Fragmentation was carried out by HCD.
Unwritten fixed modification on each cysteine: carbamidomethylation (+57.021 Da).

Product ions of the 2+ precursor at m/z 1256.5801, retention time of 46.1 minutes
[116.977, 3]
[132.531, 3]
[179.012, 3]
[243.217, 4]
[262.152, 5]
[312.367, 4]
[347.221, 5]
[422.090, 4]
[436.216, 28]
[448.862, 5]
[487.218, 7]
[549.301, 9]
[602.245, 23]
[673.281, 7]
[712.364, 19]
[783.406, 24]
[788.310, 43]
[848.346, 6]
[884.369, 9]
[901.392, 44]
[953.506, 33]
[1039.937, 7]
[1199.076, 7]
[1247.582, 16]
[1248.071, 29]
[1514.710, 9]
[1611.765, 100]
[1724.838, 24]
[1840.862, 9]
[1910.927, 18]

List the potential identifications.
DKNEDADLPSEETDGIAYISSSR, probability 0.99

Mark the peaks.
262.152: y2; 436.216: y4; 487.218: b4; 549.301: y5; 602.245: b5; 673.281: b6; 712.364: y6; 783.406: y7; 788.310: b7; 884.369: b8-NH3; 901.392: b8; 953.506: y9; 1199.076: y22^2+; 1247.582: prec-H2O^2+; 1248.071: prec-NH3^2+; 1514.710: y14; 1611.765: y15; 1724.838: y16; 1910.927: y18

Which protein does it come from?
Protein kinase C zeta type (PRKCZ, Q05513), residues 197 to 219.